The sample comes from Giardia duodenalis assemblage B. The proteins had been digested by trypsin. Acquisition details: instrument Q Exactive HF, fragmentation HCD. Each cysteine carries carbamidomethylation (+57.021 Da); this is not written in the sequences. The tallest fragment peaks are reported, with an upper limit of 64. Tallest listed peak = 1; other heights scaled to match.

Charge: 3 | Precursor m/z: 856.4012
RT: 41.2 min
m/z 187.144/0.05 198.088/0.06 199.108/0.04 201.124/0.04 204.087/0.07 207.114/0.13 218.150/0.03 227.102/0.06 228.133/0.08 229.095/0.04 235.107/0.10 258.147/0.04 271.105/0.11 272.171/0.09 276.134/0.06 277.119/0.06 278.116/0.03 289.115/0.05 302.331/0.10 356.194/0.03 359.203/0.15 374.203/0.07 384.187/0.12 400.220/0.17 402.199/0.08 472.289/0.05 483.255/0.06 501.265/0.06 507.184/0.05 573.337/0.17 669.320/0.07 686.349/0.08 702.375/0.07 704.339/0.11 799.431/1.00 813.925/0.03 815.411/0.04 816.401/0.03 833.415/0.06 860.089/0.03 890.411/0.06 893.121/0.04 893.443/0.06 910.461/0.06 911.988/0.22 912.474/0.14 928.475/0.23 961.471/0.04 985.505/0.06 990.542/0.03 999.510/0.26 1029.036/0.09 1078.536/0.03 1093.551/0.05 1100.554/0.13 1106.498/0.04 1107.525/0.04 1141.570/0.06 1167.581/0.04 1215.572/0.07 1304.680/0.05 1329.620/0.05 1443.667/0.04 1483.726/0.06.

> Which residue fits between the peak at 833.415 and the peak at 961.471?
The separation is 128.056, consistent with glutamine (Q) at residue mass 128.059.

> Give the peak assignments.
{"y2": 272.171, "y3": 359.203, "y4": 472.289, "y5": 573.337, "y6": 702.375, "y7": 799.431, "y7(2+)": 400.220, "y8": 928.475, "y9": 999.510, "y10": 1100.554, "y11": 1215.572, "y12": 1329.620, "y13": 1443.667, "b4": 289.115, "b5": 402.199, "b6": 501.265, "b8": 686.349, "b9": 833.415, "b10": 961.471, "y4-NH3(2+)": 228.133, "y8-H2O": 910.461, "b4-H2O": 271.105, "b5-H2O": 384.187, "b6-H2O": 483.255, "b8-NH3": 669.320, "b9-H2O": 815.411, "b9-NH3": 816.401, "b11-NH3": 1107.525, "a5": 374.203, "int(EP-CO)": 199.108, "int(SI)": 201.124, "int(EP)": 227.102, "int(NN)": 229.095, "int(FQ)": 276.134, "int(YN)": 278.116, "int(YNND)": 507.184}

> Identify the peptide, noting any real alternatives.
SGGSIVNAFQYNNDTAEPETLSPR [confident]

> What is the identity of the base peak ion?
The identity of the m/z 799.431 peak is y7: the last 7 residues (PETLSPR), charge 1+.